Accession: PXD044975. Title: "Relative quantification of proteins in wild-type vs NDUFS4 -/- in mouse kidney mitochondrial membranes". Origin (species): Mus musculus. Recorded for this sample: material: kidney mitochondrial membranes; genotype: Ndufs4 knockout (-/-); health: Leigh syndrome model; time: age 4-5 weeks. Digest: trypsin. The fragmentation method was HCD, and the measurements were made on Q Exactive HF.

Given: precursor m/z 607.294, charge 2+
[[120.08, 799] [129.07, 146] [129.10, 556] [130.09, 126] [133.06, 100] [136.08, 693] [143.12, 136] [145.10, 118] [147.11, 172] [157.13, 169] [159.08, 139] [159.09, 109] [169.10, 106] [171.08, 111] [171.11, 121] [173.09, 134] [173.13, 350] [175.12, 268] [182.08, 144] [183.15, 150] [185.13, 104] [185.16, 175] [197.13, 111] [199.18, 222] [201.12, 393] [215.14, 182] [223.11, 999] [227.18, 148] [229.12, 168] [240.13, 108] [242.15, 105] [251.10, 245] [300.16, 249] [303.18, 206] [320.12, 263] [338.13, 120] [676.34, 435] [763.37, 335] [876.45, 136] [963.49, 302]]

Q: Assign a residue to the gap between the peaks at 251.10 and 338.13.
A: The peaks are 87.03 apart, matching serine (S) with residue mass 87.03.

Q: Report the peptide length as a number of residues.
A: The peptide is 10 residues long.

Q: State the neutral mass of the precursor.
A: 1212.573 Da, from (m/z − 1.00728) × 2.

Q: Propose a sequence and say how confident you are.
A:
* SYSLSPFEQR (99%)

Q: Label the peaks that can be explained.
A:
175.12 y1
303.18 y2
676.34 y5
763.37 y6
876.45 y7
963.49 y8
251.10 b2
338.13 b3
320.12 b3-H2O
223.11 a2
173.13 internal SL-CO
201.12 internal SL
120.08 F immonium
136.08 Y immonium

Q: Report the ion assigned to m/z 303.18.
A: Ion y2 is the peak at m/z 303.18: the last 2 residues (QR), charge 1+.

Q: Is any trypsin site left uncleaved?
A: Missed sites: 0.

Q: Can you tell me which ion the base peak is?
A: The annotation at m/z 223.11 is a2, which stands for the first 2 residues (SY), charge 1+, minus CO.